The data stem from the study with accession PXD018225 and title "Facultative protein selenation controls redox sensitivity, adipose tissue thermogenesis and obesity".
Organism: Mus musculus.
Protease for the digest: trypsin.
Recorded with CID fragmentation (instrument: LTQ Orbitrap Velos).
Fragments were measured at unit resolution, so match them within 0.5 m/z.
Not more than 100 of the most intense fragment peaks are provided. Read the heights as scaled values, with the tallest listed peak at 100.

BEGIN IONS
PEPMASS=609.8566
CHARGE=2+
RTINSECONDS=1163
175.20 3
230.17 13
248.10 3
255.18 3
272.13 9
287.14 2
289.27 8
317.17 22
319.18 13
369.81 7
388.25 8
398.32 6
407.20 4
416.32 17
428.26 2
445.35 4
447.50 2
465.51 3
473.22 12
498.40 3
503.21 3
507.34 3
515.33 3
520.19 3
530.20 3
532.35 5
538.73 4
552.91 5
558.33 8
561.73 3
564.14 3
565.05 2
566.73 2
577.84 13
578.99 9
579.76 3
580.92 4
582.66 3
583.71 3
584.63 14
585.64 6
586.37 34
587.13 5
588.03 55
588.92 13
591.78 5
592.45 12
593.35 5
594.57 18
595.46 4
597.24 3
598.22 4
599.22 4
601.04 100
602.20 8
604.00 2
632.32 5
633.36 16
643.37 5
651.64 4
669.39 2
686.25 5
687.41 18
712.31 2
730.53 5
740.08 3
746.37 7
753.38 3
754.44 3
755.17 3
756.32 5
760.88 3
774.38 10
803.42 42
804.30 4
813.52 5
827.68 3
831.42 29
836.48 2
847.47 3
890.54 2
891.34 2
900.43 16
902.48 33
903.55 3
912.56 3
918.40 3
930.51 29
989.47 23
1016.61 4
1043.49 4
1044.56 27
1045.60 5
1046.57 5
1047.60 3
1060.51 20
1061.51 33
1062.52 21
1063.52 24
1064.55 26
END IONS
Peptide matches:
1. [+229.1629]-SVGLTSGVNR - 99%
Modifications: a TMT 6/10/11-plex tag on the N-terminus
Precursor error: +4.6 ppm
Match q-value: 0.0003
Protein: Peroxisomal membrane protein 11A (Pex11a, Q9Z211)
Residues whose order the peaks leave open: none
Identified fragments: 175.20 (y1+) | 272.13 (y2-NH3+) | 289.27 (a1+ or y2+) | 317.17 (b1+) | 398.32 (b2-H2O+) | 416.32 (b2+) | 428.26 (y4-NH3+) | 473.22 (b3+) | 532.35 (y5+) | 558.33 (a4+) | 586.37 (b4+) | 601.04 (precursor-H2O++) | 633.36 (y6+) | 669.39 (b5-H2O+) | 687.41 (b5+) | 746.37 (y7+) | 774.38 (b6+) | 803.42 (y8+) | 804.30 (y8+ 13C) | 813.52 (b7-H2O+) | 831.42 (b7+) | 902.48 (y9+) | 903.55 (y9+ 13C) | 912.56 (b8-H2O+) | 930.51 (b8+) | 1016.61 (a9+) | 1044.56 (b9+) | 1045.60 (b9+ 13C)